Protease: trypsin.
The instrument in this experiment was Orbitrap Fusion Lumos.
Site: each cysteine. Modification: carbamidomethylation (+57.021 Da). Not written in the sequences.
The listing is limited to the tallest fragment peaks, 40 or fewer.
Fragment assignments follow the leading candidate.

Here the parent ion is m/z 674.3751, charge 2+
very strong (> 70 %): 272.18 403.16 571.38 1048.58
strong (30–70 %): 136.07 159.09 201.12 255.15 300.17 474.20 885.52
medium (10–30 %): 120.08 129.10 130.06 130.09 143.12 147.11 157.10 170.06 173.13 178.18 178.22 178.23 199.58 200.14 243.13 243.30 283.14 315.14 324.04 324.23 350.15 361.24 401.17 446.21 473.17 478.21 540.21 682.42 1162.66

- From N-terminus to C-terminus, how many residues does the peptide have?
  The peptide has 10 residues.

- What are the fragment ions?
  147.11,y1 +K
361.24,y3 +LT
571.38,y5 +PI
885.52,y7 +WQ
1048.58,y8 +Y
300.17,b2 +WL
129.10,y1-H2O
130.09,y1-NH3
682.42,y6-NH3
272.18,a2
315.14,int(WQ)
324.23,int(PIL)
350.15,int(YW)
136.07,imm(Y)
159.09,imm(W)

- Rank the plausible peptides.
  WLYWQPILTK [99%]

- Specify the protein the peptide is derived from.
  Tyrosine-protein phosphatase non-receptor type 2 (PTPN2, P17706), residues 382 to 391.

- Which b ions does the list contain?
  b2.

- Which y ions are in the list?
  y1, y3, y5, y7 and y8.